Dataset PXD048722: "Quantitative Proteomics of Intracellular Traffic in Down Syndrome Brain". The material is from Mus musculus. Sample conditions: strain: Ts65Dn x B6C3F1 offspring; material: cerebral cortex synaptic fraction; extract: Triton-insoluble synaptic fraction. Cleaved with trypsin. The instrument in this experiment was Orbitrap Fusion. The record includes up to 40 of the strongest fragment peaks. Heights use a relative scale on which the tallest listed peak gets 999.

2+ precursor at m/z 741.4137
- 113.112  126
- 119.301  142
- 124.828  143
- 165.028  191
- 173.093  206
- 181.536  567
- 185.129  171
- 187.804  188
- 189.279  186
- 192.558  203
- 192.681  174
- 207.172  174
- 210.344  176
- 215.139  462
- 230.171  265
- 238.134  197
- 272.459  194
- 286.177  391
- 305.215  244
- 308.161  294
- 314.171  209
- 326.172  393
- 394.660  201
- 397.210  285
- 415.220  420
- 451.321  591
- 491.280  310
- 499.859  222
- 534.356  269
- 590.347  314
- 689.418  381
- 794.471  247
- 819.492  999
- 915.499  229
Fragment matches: 451.321 [y1 +K(tmtpro)], 819.492 [y4 +RPD], 491.280 [b2 +(tmtpro)-DA], 305.215 [cleaved tag]
Matches:
- (tmtpro)-DADGRPDK(tmtpro) | fairly high
Calculated mass: 1480.8131 Da; Precursor error: -0.2 ppm; Share of listed intensity explained: 22%; Cleavages seen: 3 of 7; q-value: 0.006; Protein match: Ubiquitin carboxyl-terminal hydrolase 15 (Usp15, Q8R5H1); Protein's organism: Mus musculus; Neutral mass: 1480.813 Da; Order taken from the database: D1-A2, D3-G4, R5-D7